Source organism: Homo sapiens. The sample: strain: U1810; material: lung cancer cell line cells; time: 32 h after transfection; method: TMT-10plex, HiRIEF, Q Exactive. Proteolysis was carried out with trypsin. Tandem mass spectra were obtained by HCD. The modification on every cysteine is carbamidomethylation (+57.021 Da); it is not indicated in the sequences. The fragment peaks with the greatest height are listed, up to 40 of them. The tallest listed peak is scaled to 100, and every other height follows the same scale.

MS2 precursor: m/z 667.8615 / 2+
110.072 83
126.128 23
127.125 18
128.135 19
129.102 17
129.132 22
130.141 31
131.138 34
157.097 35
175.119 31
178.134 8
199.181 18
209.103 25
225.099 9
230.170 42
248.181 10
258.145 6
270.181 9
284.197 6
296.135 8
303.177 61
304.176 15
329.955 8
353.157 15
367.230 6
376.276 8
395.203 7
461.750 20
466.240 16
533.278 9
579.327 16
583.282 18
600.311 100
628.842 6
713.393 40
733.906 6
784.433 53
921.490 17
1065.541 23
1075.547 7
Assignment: [Carbamyl]-LLGSHALPAEQR
How sure: near certain
PTMs: carbamylation on the N-terminus
Formula: C57H95N19O18
Monoisotopic mass: 1333.7102 Da
Error: -1.3 ppm
Taxon: Homo sapiens
Observed mass: 1333.708 Da
Order not fixed by the main ion series: G3-S4, P8-E10
Ion assignments: 110.072 imm(H), 129.102 a1, 157.097 b1, 175.119 y1, 209.103 int(HA), 225.099 int(SH), 258.145 int(LGS), 270.181 b2, 296.135 int(SHA), 303.177 y2, 353.157 int(GSHA), 395.203 int(LGSH), 533.278 y10++, 583.282 y5-NH3, 600.311 y5, 713.393 y6, 784.433 y7, 921.490 y8, 1065.541 y10